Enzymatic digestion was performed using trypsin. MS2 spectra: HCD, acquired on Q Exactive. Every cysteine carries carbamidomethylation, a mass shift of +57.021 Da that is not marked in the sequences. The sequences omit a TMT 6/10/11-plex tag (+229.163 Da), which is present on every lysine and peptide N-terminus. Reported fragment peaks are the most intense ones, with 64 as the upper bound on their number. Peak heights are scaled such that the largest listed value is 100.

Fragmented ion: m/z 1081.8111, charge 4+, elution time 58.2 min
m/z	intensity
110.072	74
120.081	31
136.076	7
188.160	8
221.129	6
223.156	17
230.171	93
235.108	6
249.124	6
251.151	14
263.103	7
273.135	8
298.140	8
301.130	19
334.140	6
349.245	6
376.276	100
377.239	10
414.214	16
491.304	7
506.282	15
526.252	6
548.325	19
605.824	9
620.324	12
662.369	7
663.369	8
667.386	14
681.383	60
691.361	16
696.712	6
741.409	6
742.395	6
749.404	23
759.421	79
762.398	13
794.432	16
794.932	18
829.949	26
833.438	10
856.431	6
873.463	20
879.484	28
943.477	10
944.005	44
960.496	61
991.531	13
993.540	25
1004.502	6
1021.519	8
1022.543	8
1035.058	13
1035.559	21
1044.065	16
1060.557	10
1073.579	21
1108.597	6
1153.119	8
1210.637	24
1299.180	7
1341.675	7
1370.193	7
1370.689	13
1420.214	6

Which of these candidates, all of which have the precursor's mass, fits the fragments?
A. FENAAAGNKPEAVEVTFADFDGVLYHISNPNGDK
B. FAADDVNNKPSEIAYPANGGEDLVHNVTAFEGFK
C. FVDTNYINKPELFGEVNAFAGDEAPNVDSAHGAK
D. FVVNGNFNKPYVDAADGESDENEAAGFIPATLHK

A, peptide FENAAAGNKPEAVEVTFADFDGVLYHISNPNGDK. Per candidate, the matched b and y ions number 28 for A, 2 for B, 3 for C and 2 for D.

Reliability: confident, 99%
Fragment ions:
ion	m/z
imm H	110.072
imm F	120.081
imm Y	136.076
int. TF-CO	221.129
int. HI-CO	223.156
cleaved tag	230.171
int. DF-CO	235.108
int. TF	249.124
int. HI	251.151
int. DF	263.103
int. YH-CO	273.135
int. PEA	298.140
int. YH	301.130
int. FAD	334.140
a1	349.245
y1	376.276
b1	377.239
int. LYH	414.214
y2	491.304
b2	506.282
int. PEAVE	526.252
y3	548.325
y9++	605.824
b3	620.324
y4	662.369
a4	663.369
b9++	681.383
b4	691.361
y5-H2O	741.409
y5-NH3	742.395
y5	759.421
b5	762.398
b11++	794.432
b11++ isotope	794.932
b12++	829.949
b6	833.438
y21+++	856.431
y6	873.463
b13++	879.484
y7-NH3	943.477
b14++	944.005
y7	960.496
b15++	993.540
b8	1004.502
b16-H2O++	1035.058
b16-NH3++	1035.559
b16++	1044.065
y8	1073.579
b17-H2O++	1108.597
b18++	1153.119
y9	1210.637
b21++	1341.675
b22++	1370.193
b22++ isotope	1370.689